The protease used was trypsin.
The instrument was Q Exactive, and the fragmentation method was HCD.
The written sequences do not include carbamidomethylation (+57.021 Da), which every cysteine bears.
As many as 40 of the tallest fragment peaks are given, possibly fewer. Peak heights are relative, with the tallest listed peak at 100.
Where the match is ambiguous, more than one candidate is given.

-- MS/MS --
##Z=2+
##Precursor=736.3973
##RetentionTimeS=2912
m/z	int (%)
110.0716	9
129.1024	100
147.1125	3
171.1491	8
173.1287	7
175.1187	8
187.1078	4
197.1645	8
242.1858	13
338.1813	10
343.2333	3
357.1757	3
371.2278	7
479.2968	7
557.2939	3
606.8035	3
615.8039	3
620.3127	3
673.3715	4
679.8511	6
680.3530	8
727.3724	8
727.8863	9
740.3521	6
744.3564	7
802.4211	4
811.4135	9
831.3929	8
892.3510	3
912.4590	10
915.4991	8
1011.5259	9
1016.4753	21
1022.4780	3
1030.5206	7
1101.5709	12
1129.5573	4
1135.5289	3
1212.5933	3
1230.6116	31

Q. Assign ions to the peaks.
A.
m/z 175.1187: y1 +R
m/z 744.3564: y6
m/z 831.3929: y7 +S
m/z 1016.4753: y9 +GQ
m/z 1129.5573: y10 +I
m/z 1230.6116: y11 +T
m/z 615.8039: y11++
m/z 242.1858: b2 +KI
m/z 343.2333: b3 +T
m/z 1212.5933: y11-H2O
m/z 606.8035: y11-H2O++
m/z 727.8863: prec-NH3++

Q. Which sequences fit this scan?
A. {"KITIGQSPTEQNR": "99%"}

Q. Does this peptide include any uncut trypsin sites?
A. 1, after K1.

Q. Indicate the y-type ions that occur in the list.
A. y1, y6, y7, y9, y10 and y11.

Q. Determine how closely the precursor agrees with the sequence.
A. The mass error is +0.7 ppm, as the calculated m/z is 736.3968.